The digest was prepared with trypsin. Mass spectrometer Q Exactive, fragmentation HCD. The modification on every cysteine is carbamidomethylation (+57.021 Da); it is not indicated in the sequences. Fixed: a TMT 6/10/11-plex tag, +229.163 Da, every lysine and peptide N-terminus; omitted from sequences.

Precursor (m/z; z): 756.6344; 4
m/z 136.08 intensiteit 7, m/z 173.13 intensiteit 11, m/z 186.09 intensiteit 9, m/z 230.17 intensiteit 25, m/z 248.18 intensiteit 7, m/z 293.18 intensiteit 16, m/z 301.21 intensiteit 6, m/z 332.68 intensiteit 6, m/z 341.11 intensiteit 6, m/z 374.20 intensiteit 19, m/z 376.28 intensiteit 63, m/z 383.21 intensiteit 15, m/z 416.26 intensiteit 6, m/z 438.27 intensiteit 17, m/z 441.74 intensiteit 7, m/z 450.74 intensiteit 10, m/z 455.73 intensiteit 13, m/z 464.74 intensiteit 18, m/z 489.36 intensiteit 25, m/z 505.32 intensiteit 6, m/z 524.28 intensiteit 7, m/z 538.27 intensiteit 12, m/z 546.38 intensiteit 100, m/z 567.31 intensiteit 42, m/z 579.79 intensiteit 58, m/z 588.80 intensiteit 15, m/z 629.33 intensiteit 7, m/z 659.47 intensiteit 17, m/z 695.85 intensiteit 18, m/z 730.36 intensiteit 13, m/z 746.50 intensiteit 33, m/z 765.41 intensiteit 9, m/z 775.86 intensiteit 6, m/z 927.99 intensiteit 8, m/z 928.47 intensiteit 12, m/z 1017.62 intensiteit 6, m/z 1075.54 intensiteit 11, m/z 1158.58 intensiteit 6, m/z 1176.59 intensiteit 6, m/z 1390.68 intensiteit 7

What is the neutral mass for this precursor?
That works out to 3022.508 Da: (m/z − 1.00728) × 4.

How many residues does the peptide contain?
24 amino acid residues.

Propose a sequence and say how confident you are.
AHEPTYFTVDCAEAGQGDVSIGIK (firm)

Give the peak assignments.
| m/z | ion |
|---|---|
| 136.08 | immonium Y |
| 186.09 | internal GQ |
| 230.17 | intact tag |
| 301.21 | b1 |
| 332.68 | b4 2+ |
| 374.20 | b5-H2O 2+ |
| 376.28 | y1 |
| 383.21 | b5 2+ |
| 438.27 | b2 |
| 455.73 | b6-H2O 2+ |
| 464.74 | b6 2+ |
| 489.36 | y2 |
| 538.27 | b7 2+ |
| 546.38 | y3 |
| 567.31 | b3 |
| 579.79 | b8-H2O 2+ |
| 588.80 | b8 2+ |
| 629.33 | b9-H2O 2+ |
| 659.47 | y4 |
| 695.85 | b10 2+ |
| 746.50 | y5 |
| 765.41 | b5 |
| 775.86 | b11 2+ |
| 928.47 | b6 |
| 1017.62 | y8 |
| 1075.54 | b7 |
| 1158.58 | b8-H2O |
| 1176.59 | b8 |
| 1390.68 | b10 |

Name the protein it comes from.
Filamin-A (FLNA, P21333), residues 786 to 809.